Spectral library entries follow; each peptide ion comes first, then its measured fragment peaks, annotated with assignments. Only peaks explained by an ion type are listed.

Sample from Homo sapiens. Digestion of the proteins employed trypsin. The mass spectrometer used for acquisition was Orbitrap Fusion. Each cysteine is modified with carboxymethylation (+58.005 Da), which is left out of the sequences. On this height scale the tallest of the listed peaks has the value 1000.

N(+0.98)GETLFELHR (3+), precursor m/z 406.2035
814.460,205 [y6]
701.379,1000 [y5]
683.369,75 [y5-H2O]
554.309,795 [y4]
536.298,84 [y4-H2O]
425.264,555 [y3]
403.149,86 [b4]
385.137,105 [b4-H2O]
351.191,173 [y5^2+]
312.180,354 [y2]
302.100,154 [b3]
295.152,129 [y2-NH3]
288.120,79 [internal GET]
277.119,82 [internal FE]
268.652,104 [y4-H2O^2+]
249.124,129 [internal FE-CO]
231.099,68 [internal ET]
215.140,118 [internal TL]
213.136,98 [y3^2+]
213.089,99 [internal ET-H2O]
187.144,552 [internal TL-CO]
187.071,137 [internal GE]
175.119,431 [y1]
173.056,198 [b2]
159.077,98 [internal GE-CO]
145.061,245 [a2]
120.081,679 [Imm-F]
110.072,122 [Imm-H]
Estimated confidence: 0.98